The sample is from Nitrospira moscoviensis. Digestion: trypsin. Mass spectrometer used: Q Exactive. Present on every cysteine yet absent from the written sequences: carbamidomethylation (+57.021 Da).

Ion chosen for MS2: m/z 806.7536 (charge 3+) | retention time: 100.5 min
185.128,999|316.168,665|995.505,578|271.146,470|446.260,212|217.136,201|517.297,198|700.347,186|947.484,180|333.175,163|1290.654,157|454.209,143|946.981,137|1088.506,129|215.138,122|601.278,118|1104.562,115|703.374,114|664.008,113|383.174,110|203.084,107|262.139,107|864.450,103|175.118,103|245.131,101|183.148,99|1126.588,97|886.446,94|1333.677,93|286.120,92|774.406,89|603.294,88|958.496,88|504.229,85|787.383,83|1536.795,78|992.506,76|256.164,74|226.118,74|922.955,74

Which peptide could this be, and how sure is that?
  ALMLPPGMAFVSVSDKAWALADK (0.99)

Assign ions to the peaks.
| m/z | ion |
|---|---|
| 185.128 | b2 |
| 203.084 | MA internal |
| 217.136 | LM-28 internal |
| 245.131 | LM internal |
| 256.164 | ALA internal |
| 262.139 | y2 |
| 286.120 | PGM internal |
| 316.168 | b3 |
| 333.175 | y3 |
| 383.174 | PPGM internal |
| 446.260 | y4 |
| 454.209 | PPGMA internal |
| 504.229 | PGMAF internal |
| 517.297 | y5 |
| 601.278 | PPGMAF internal |
| 603.294 | PGMAFV internal |
| 703.374 | y6 |
| 774.406 | y7 |
| 864.450 | b9-18 |
| 946.981 | y18(2+) |
| 947.484 | y18(2+) iso1 |
| 995.505 | y19(2+) |
| 1104.562 | y10 |
| 1290.654 | y12 |
| 1536.795 | y14 |

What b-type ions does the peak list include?
b2 and b3.

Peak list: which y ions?
y2, y3, y4, y5, y6, y7, y10, y12, y14, y18 and y19.

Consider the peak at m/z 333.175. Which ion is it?
The ion observed at m/z 333.175 is y3. It represents the last 3 residues (ADK), charge 1+.